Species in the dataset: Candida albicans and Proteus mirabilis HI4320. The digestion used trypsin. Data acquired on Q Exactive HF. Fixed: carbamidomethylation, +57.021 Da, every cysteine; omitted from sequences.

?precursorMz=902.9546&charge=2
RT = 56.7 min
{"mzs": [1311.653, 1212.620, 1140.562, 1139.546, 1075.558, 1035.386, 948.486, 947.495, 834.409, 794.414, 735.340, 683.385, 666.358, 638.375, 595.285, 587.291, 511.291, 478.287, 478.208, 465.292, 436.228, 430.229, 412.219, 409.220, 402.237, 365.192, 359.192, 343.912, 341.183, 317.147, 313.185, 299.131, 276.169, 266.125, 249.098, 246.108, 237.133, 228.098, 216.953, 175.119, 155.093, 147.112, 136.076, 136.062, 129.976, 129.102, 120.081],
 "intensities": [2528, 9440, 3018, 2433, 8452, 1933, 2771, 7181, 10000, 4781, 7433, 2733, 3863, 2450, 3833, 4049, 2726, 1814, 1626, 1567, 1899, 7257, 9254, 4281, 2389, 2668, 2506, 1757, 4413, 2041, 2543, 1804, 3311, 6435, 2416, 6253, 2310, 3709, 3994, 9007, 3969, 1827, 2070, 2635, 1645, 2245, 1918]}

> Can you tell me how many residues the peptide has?
Length: 17 residues.

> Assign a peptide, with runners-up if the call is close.
SGTLAVHQIVGM[Oxidation]GEAYR - very strong

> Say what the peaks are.
175.119 = y1; 409.220 = y3; 595.285 = y5; 1139.546 = y10; 246.108 = b3; 359.192 = b4; 430.229 = b5; 666.358 = b7; 794.414 = b8; 735.340 = y7-CH4SO; 834.409 = y8-CH4SO; 947.495 = y9-CH4SO; 1075.558 = y10-CH4SO; 228.098 = b3-H2O; 341.183 = b4-H2O; 412.219 = b5-H2O; 511.291 = b6-H2O; 402.237 = a5; 365.192 = int(VHQ); 436.228 = int(AVHQ); 136.076 = imm. Y

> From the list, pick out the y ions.
y1, y3, y5 and y10.

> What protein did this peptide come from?
Cysteine desulfurase IscS (iscS, B4EZU8, Proteus mirabilis), residues 241 to 257.